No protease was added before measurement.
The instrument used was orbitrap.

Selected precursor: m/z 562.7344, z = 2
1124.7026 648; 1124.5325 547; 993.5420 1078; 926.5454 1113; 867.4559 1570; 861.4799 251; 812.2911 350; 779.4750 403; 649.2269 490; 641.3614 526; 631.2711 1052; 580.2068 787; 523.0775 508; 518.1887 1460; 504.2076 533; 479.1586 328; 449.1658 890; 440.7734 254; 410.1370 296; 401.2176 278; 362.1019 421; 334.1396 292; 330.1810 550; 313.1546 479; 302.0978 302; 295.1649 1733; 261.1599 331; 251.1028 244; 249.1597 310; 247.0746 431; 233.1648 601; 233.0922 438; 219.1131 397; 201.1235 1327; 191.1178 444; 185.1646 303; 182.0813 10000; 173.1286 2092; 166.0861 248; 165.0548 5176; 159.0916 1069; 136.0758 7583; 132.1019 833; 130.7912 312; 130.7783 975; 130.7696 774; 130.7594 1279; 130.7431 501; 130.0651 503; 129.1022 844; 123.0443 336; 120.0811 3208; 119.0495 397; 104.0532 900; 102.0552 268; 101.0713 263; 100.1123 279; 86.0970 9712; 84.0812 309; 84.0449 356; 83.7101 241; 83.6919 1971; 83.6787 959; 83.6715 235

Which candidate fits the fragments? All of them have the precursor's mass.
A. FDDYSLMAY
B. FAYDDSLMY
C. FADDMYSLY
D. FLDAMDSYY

FADDMYSLY, choice C. Looking at matched b and y ions, we get 1 for A, 2 for B, 6 for C and 2 for D.

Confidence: 99%
What each peak is:
182.0813  y1
86.0970  L/I immonium
136.0758  Y immonium
120.0811  F immonium
173.1286  internal SL-CO
295.1649  y2
201.1235  internal SL
104.0532  M immonium
449.1658  b4
580.2068  b5
191.1178  a2
233.0922  internal YS-H2O
247.0746  internal DM
362.1019  internal DDM
219.1131  b2
812.2911  b7-H2O
302.0978  internal ADD
410.1370  internal DMY
334.1396  b3
251.1028  internal YS